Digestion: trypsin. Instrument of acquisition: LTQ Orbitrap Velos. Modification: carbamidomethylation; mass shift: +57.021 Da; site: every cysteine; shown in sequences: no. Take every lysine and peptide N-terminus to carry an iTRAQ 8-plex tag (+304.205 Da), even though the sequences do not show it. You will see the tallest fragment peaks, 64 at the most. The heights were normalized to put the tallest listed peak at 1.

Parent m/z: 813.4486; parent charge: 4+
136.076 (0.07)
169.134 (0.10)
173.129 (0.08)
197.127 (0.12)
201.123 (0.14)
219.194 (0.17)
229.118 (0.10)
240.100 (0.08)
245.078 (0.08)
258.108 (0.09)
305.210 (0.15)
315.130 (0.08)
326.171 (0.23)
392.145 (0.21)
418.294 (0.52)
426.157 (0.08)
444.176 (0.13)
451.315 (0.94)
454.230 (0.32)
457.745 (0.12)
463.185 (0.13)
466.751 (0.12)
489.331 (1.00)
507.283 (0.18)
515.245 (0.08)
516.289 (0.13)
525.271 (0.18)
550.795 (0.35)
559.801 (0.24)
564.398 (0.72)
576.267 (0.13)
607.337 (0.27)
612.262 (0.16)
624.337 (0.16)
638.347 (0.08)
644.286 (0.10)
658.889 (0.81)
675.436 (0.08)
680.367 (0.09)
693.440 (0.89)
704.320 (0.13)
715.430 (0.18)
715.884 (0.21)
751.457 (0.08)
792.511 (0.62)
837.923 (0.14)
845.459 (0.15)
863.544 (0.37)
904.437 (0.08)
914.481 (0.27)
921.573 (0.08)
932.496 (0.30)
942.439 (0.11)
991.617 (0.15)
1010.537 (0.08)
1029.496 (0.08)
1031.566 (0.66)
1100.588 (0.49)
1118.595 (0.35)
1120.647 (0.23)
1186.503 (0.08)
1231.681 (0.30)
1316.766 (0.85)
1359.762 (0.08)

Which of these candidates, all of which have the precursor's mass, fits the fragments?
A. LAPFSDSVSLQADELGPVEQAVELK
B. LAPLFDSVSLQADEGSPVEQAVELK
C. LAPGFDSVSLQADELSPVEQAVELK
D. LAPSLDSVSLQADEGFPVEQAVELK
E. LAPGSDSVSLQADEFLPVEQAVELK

E = LAPGSDSVSLQADEFLPVEQAVELK. b and y ions with a match: 11 for A, 11 for B, 11 for C, 11 for D and 18 for E.

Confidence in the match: 99%
What each peak is:
internal-PV-CO	169.134
internal-SL-CO	173.129
internal-PV	197.127
internal-SL	201.123
internal-VE	229.118
internal-DE	245.078
internal-EQ	258.108
intact tag	305.210
internal-QAD	315.130
internal-PVE	326.171
internal-DEF	392.145
b1	418.294
y1	451.315
internal-PVEQ	454.230
b2	489.331
y2	564.398
internal-PVEQAV	624.337
y9++	658.889
y3-H2O	675.436
y3	693.440
y10++	715.430
y4	792.511
b6	845.459
y5	863.544
b7-H2O	914.481
b7	932.496
y6	991.617
y15++	1010.537
b8	1031.566
b9-H2O	1100.588
b9	1118.595
y7	1120.647
b10	1231.681
y9	1316.766